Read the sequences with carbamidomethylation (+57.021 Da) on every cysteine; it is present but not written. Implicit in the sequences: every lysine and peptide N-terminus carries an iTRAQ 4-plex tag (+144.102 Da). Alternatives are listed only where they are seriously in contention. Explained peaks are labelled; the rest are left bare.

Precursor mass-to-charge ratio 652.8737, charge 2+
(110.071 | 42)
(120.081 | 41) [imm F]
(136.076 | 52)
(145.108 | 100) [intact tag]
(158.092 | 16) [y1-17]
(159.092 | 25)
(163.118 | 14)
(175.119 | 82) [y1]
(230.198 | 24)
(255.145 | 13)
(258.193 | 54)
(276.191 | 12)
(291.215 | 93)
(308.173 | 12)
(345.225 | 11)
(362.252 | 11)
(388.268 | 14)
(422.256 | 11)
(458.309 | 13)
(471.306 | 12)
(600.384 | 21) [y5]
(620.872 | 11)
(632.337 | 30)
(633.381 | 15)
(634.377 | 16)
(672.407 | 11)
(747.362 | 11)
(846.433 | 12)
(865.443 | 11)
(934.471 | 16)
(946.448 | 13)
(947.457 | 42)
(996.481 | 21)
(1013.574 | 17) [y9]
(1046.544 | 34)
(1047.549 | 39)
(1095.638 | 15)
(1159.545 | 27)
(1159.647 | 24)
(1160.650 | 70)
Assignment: FANLDNVVLR
Assignment confidence: 80%
Measured neutral mass: 1303.733 Da

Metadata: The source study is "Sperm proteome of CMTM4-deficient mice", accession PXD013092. The sample was obtained from Mus musculus. The protein sample was treated with trypsin for digestion. Instrument | Q Exactive.